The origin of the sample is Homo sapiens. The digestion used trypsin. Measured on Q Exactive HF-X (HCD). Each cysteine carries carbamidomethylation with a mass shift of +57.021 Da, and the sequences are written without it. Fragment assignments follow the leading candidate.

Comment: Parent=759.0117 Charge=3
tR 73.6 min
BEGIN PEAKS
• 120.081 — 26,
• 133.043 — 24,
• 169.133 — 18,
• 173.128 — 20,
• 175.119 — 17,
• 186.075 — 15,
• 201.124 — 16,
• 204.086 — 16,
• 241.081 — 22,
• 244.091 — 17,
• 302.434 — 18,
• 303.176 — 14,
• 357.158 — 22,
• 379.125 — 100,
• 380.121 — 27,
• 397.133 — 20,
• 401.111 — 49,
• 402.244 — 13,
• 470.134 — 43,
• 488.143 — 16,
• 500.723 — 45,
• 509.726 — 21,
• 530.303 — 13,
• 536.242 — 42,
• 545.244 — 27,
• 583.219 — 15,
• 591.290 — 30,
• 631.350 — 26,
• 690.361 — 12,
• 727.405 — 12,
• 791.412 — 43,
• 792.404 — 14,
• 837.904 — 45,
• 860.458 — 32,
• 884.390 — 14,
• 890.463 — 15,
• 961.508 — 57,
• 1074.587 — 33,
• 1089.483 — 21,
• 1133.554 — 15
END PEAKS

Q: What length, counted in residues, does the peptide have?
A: 20 residues in total.

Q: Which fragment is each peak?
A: 175.119: y1, 591.290: y5, 690.361: y6, 791.412: y7, 890.463: y8, 1133.554: y10, 837.904: y15++, 241.081: b2, 401.111: b3, 488.143: b4, 727.405: y7-CH4SO, 470.134: b4-H2O, 583.219: b5-H2O, 357.158: int PVC, 133.043: imm C(cam)

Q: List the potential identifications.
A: [Gln->pyro-Glu]-QECSIPVCGQDQVTVAM[Oxidation]TPR
How sure: very strong, 99%